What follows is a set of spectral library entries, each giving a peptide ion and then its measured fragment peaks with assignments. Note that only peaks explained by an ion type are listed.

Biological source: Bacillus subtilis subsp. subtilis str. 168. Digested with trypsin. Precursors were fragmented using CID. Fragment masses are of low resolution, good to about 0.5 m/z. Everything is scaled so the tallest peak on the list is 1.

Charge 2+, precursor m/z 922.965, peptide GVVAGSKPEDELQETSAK
305.2/0.026 (y3)
406.2/0.044 (y4)
443.2/0.032 (a6)
453.3/0.052 (b6-H2O)
471.3/0.048 (b6)
535.3/0.027 (y5)
581.3/0.039 (b7-H2O)
599.4/0.036 (b7)
679.4/0.063 (b8-NH3)
720.4/0.092 (b14 2+)
760.0/0.088 (y14 2+)
776.4/0.057 (y7)
795.6/0.140 (y15 2+)
845.1/0.127 (y16 2+)
887.4/0.034 (y8-H2O)
888.4/0.052 (y8-NH3)
894.5/0.027 (y17 2+)
905.4/0.423 (y8)
906.4/0.179 (y8 iso1)
940.6/0.056 (b10)
1020.4/0.028 (y9)
1182.6/0.052 (b12)
1228.6/0.033 (y11-H2O)
1246.6/1.000 (y11)
1247.6/0.451 (y11 iso1)
1374.7/0.058 (y12)
1439.8/0.067 (b14)
1440.9/0.023 (b14 iso1)
1461.8/0.038 (y13)
1518.8/0.080 (y14)
1519.8/0.048 (y14 iso1)
1540.9/0.032 (b15)
Estimated probability: 0.99